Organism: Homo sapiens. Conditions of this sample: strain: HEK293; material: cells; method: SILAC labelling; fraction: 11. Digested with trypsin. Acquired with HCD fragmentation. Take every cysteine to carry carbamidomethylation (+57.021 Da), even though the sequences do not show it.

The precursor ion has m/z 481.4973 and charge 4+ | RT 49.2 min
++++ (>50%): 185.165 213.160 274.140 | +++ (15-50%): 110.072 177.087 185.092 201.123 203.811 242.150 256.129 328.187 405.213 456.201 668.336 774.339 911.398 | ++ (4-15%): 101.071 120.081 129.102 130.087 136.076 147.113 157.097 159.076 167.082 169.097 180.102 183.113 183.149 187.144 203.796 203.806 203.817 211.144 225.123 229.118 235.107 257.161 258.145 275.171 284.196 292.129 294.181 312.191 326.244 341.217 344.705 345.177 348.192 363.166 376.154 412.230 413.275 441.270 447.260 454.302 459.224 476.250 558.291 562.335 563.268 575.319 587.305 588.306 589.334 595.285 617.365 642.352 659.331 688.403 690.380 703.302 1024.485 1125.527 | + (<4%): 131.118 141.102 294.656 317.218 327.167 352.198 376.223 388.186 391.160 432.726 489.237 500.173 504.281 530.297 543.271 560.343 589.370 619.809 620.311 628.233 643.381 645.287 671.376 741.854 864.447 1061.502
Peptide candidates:
  VLDIM[Oxidation]PLTLHACMHQK | 99%
Modifications: oxidation on M5 | Intensity explained: 45% | Bonds covered: 14 of 15 | Species: Homo sapiens | Stretches of unproven order: V1-L2
Peak annotations:
ion	m/z
a2+	185.165
b2+	213.160
y11++	668.336
b3+	328.187
imm H	110.072
y6+	774.339
y7+	911.398
y7++	456.201
y9++	563.268
y2-NH3+	258.145
a4+	413.275
y1-H2O+	129.102
b10++	575.319
internal PLT	312.191
b4+	441.270
y3+	412.230
internal M[Oxidation]PLT	459.224
y11-H2O++	659.331
y5+++	235.107
y5+	703.302
internal DIM[Oxidation]	376.154
y2-H2O+	257.161
y9+	1125.527
y2+	275.171
imm Q	101.071
y1+	147.113
y8+	1024.485
y1-NH3+	130.087
internal PLT-H2O	294.181
b5+	588.306
internal PLTLH	562.335
y10++ 13C	620.311
y12++	741.854
y10++	619.809
y4+	543.271
internal TLH	352.198
internal LDIM[Oxidation]	489.237
internal HACM	500.173